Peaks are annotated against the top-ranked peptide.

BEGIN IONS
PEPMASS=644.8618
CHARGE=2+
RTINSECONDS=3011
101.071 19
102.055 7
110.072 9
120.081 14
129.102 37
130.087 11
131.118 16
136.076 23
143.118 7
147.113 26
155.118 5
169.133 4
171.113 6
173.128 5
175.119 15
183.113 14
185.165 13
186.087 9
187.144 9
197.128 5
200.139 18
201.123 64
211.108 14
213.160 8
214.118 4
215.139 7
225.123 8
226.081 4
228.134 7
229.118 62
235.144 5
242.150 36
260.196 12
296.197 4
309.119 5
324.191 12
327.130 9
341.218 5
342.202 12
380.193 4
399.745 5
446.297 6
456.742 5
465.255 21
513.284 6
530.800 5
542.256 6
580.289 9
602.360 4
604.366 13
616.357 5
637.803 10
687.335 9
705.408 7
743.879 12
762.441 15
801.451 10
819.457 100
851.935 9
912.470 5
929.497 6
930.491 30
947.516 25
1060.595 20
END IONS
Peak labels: 147.11 [y(1)], 260.20 [y(2)], 446.30 [y(4)], 604.37 [y(6)], 705.41 [y(7)], 762.44 [y(8)], 819.46 [y(9)], 947.52 [y(10)], 1060.60 [y(11)], 530.80 [y(11)++], 229.12 [b(2)], 342.20 [b(3)], 129.10 [y(1)-H2O], 130.09 [y(1)-NH3], 801.45 [y(9)-H2O], 929.50 [y(10)-H2O], 930.49 [y(10)-NH3], 465.26 [y(10)-H2O++], 211.11 [b(2)-H2O], 324.19 [b(3)-H2O], 102.06 [a(1)], 201.12 [a(2)], 185.17 [internal VL-CO], 186.09 [internal QG], 213.16 [internal VL], 242.15 [internal LQ], 341.22 [internal VLQ], 101.07 [imm. Q]
Top hit: EVLQGGTGTSVIK
Estimated confidence: 99%
Modifications: none
Molecular formula: C55H97N15O20
Share of listed intensity explained: 67%
Bond coverage: 9 of 12
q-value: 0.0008
Stretches of unproven order: E1-V2, G8-T9, S10-V11

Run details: Peptides were generated by digestion with trypsin.